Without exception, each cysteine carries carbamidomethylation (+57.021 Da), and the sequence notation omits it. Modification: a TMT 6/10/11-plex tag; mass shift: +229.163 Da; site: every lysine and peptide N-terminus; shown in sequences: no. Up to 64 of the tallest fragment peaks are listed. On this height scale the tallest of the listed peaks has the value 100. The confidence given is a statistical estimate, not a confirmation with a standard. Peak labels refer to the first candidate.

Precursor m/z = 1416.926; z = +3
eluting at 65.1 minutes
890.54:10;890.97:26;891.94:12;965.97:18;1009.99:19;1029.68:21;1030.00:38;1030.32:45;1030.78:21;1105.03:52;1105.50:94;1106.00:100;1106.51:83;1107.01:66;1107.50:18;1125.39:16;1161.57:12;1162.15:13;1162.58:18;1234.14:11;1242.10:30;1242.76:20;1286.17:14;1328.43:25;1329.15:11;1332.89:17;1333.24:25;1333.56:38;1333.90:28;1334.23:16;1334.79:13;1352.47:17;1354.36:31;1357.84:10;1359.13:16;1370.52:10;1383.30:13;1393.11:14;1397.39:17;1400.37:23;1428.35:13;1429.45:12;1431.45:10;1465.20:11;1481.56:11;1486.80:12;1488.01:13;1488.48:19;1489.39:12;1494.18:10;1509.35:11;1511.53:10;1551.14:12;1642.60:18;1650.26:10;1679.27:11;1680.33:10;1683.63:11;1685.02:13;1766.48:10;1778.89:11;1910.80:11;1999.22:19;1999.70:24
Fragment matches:
y7: 890.97
y7+i: 891.94
y20^2: 1105.50
b21^2: 1242.76
b23^2: 1328.43
b24-18^2: 1383.30
y11: 1393.11
b11-17: 1400.37
b25^2: 1428.35
b29^2: 1679.27
Possible identities: {"AQCIYTGGSSYTCSCLPGFSGDGQACQDVDECQPSR with an M+1 precursor": "25%", "AQCIYTGGSSYTCSCLPGFSGDGQACQDVDECQ[Deamidated]PSR": "15%", "AQCIYTGGSSYTCSCLPGFSGDGQACQ[Deamidated]DVDECQPSR": "15%", "another sequence or form": "45%"}

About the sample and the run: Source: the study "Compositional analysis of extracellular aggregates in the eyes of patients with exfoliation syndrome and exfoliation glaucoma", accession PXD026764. In terms of species, the sample is from Homo sapiens. Lens capsule and aqueous humor from cataract surgery patients with exfoliation syndrome or exfoliation glaucoma were compared with cataract controls using TMT proteomics. The aim was to define the composition of exfoliation material and find biomarkers. Conditions of this sample: material: lens capsule; fraction: 21% acetonitrile elution step. Digestion was done with trypsin. The peptide ions were fragmented by CID; the mass spectrometer was Orbitrap Fusion. Fragment masses are of low resolution, good to about 0.5 m/z.